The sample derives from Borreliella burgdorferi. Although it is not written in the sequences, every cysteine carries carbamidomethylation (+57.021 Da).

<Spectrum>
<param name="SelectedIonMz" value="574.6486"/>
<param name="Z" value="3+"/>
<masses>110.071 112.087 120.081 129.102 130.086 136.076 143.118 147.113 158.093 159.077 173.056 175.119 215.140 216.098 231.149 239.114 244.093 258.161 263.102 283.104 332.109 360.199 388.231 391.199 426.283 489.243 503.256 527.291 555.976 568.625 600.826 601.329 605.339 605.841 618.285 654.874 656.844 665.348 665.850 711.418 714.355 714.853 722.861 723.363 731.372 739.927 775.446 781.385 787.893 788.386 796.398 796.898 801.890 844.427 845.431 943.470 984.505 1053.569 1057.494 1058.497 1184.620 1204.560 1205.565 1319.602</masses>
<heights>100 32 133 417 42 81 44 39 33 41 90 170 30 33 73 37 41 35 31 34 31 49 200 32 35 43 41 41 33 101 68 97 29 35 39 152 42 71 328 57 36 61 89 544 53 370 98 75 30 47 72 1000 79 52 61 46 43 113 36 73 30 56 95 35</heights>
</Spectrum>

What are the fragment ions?
175.12 → y1 +R
360.20 → y3 +GQ
489.24 → y4 +E
618.29 → y5 +E
731.37 → y6 +L
1053.57 → y9 +PPK
527.29 → y9++
605.34 → y10++ +R
654.87 → y11++ +V
711.42 → y12++ +L
739.93 → y13++ +G
775.45 → y14++ +A
173.06 → b2 +GN[Deamidated]
244.09 → b3 +A
158.09 → y1-NH3
283.10 → b4-H2O
216.10 → a3
426.28 → internal GLVR
112.09 → imm(R-NH3)
605.84 → y10++ isotope

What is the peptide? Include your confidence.
1. GN[Deamidated]AGLVRPPKLEEGQR - firm

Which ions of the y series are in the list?
y1, y3, y4, y5, y6, y9, y10, y11, y12, y13 and y14.

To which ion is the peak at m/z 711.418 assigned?
Ion y12++ is the peak at m/z 711.418: the last 12 residues (LVRPPKLEEGQR), charge 2+.

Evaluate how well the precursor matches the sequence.
The calculated m/z equals 574.6480; accordingly, the error equals +1.1 ppm.